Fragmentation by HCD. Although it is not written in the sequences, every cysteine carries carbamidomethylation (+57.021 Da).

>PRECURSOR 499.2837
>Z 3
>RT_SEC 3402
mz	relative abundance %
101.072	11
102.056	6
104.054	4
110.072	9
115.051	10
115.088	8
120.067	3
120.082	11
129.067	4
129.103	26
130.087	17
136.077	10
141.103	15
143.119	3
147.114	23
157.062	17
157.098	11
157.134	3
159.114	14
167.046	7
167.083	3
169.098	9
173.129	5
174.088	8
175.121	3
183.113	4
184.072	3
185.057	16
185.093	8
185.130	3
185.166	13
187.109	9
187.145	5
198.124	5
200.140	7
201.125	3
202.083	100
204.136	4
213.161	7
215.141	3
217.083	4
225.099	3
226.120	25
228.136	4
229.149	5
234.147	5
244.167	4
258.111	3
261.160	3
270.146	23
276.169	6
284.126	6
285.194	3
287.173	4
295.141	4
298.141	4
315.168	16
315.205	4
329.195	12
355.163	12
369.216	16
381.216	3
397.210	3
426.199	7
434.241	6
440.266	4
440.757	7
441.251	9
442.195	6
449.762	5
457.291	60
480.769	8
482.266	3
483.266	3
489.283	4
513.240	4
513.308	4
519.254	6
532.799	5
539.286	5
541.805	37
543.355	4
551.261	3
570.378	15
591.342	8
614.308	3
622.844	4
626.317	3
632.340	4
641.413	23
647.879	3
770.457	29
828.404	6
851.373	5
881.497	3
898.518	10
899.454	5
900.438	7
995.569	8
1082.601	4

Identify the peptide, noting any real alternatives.
SNIVSPQEALPGRK, near certain, 99%

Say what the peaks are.
101.072 imm. Q, 102.056 imm. E, 129.103 y1-H2O+, 130.087 y1-NH3+, 147.114 y1+, 157.098 SP-CO internal, 157.134 AL-CO internal, 159.114 VS-CO internal, 167.083 SP-H2O internal, 169.098 VS-H2O internal, 174.088 a2+, 184.072 b2-H2O+, 185.057 b2-NH3+, 185.093 SP internal, 185.130 AL internal, 185.166 IV-CO internal, 187.109 VS internal, 198.124 PQ-CO internal, 200.140 NI-CO internal, 202.083 b2+, 213.161 IV internal, 226.120 PQ internal, 228.136 NI internal, 229.149 y4++, 258.111 QE internal, 287.173 a3+, 298.141 b3-NH3+, 315.168 b3+, 355.163 PQE internal, 397.210 b4-NH3+, 426.199 PQEA internal, 440.266 y4-NH3+, 440.757 y8-H2O++, 441.251 y8-NH3++, 442.195 SPQE internal, 449.762 y8++, 457.291 y4+, 489.283 y9-H2O++, 532.799 y10-H2O++, 539.286 PQEAL internal, 541.805 y10++, 570.378 y5+, 591.342 y11++, 641.413 y6+, 647.879 y12++, 770.457 y7+, 881.497 y8-NH3+, 898.518 y8+, 995.569 y9+, 1082.601 y10+

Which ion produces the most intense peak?
The peak at m/z 202.083 is assigned to b2+, which represents the first 2 residues (SN), charge 1+.

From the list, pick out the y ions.
y1, y4, y5, y6, y7, y8, y9, y10, y11 and y12.